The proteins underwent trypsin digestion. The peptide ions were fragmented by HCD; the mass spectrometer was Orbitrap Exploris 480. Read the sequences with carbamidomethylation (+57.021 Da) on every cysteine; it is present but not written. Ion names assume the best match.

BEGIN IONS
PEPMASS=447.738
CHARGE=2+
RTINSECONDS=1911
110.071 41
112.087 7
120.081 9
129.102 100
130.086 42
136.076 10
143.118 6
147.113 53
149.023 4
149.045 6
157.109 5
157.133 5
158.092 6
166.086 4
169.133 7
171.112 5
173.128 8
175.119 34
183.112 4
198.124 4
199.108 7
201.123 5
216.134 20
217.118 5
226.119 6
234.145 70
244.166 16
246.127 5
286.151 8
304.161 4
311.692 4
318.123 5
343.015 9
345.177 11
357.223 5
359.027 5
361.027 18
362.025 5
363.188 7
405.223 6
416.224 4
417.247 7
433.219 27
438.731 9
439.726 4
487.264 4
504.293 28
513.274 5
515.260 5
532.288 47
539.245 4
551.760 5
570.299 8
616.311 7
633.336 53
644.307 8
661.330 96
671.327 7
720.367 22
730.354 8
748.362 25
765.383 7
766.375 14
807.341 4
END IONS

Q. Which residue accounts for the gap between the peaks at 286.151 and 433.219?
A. The peaks are 147.068 apart, matching phenylalanine (F) with residue mass 147.068.

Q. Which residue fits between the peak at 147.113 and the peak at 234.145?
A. A difference of 87.032 is observed; it matches serine (S), residue mass 87.032.

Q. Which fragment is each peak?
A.
112.087 → R-NH3 immonium
120.081 → F immonium
129.102 → y1-H2O
130.086 → y1-NH3
147.113 → y1
216.134 → y2-H2O
217.118 → y2-NH3
234.145 → y2
286.151 → b2
345.177 → y3-H2O
363.188 → y3
405.223 → a3
433.219 → b3
438.731 → precursor-H2O++
504.293 → a4
515.260 → b4-NH3
532.288 → b4
633.336 → a5
644.307 → b5-NH3
661.330 → b5
720.367 → a6
730.354 → b6-H2O
748.362 → b6

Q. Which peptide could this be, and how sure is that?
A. REFVESK
Reliability: confident
Other contenders: nothing close

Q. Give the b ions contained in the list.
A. b2, b3, b4, b5 and b6.